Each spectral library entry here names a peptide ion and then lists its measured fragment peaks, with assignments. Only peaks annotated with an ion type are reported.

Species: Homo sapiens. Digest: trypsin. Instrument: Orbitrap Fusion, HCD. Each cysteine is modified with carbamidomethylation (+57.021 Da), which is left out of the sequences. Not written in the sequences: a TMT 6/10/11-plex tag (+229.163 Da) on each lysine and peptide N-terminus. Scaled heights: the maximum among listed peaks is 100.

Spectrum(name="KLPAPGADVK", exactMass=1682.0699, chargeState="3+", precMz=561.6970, msms=[(155.082, 5, "int. PG"), (226.118, 6, "int. APG"), (230.170, 100, "tag ion"), (294.217, 41, "b1++"), (341.144, 21, "int. PGAD"), (350.759, 62, "b2++"), (376.275, 61, "y1+"), (399.287, 15, "b3++"), (408.246, 28, "y6++"), (434.804, 67, "b4++"), (475.345, 54, "y2+"), (511.845, 11, "b6++"), (555.691, 6, "precursor-H2O+++"), (559.433, 7, "a1+"), (587.422, 34, "b1+"), (590.372, 16, "y3+"), (604.875, 35, "b8++"), (661.404, 13, "y4+"), (672.524, 6, "a2+"), (700.513, 23, "b2+"), (718.435, 25, "y5+"), (815.484, 77, "y6+"), (868.600, 21, "b4+"), (886.513, 12, "y7+"), (965.575, 13, "y8-H2O+"), (983.580, 28, "y8+"), (1096.651, 9, "y9+"), (1208.741, 10, "b8+")])
ID confidence: 99%

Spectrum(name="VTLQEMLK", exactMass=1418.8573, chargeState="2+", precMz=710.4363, msms=[(187.143, 3, "int. TL-CO"), (215.139, 2, "int. TL"), (230.170, 100, "tag ion"), (258.110, 3, "int. QE"), (301.243, 27, "a1+"), (329.238, 29, "b1+"), (376.275, 32, "y1+"), (402.292, 3, "a2+"), (412.277, 3, "b2-H2O+"), (430.287, 24, "b2+"), (472.241, 3, "int. TLQE"), (489.358, 16, "y2+"), (515.373, 5, "a3+"), (525.365, 2, "b3-H2O+"), (543.370, 14, "b3+"), (620.397, 16, "y3+"), (671.428, 17, "b4+"), (701.432, 4, "precursor-H2O++"), (701.925, 5, "precursor-NH3++"), (731.422, 3, "y4-H2O+"), (749.440, 12, "y4+"), (772.478, 7, "a5+"), (800.471, 22, "b5+"), (860.461, 8, "y5-NH3+"), (877.499, 13, "y5+"), (931.506, 16, "b6+"), (990.579, 9, "y6+"), (1016.602, 2, "a7+"), (1044.587, 9, "b7+"), (1091.625, 24, "y7+")])
ID confidence: 99%

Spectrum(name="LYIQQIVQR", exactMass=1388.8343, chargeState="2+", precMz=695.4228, msms=[(136.075, 27, "Imm-Y"), (158.091, 8, "y1-NH3+"), (175.118, 39, "y1+"), (230.170, 100, "tag ion"), (286.150, 7, "y2-NH3+"), (303.178, 4, "y2+"), (315.258, 20, "a1+"), (343.253, 28, "b1+"), (370.207, 5, "int. IQQ"), (402.246, 4, "y3+"), (506.316, 21, "b2+"), (515.332, 3, "y4+"), (619.401, 14, "b3+"), (643.383, 4, "y5+"), (747.459, 18, "b4+"), (771.440, 8, "y6+"), (875.520, 21, "b5+"), (884.531, 7, "y7+"), (988.605, 7, "b6+"), (1047.595, 17, "y8+"), (1087.671, 5, "b7+")])
ID confidence: 99%

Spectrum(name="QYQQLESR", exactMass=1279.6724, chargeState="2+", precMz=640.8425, msms=[(136.076, 9, "Imm-Y"), (158.092, 19, "y1-NH3+"), (175.119, 49, "y1+"), (230.170, 100, "tag ion"), (245.125, 10, "y2-NH3+"), (262.150, 77, "y2+"), (330.232, 21, "a1+"), (358.227, 30, "b1+"), (420.189, 9, "int. YQQ"), (493.292, 9, "a2+"), (521.289, 22, "b2+"), (621.360, 8, "a3+"), (631.842, 10, "precursor-H2O++"), (632.334, 19, "y5+"), (649.345, 32, "b3+"), (760.381, 10, "y6+"), (777.403, 46, "b4+"), (890.488, 19, "b5+"), (923.455, 21, "y7+"), (1019.535, 17, "b6+")])
ID confidence: 99%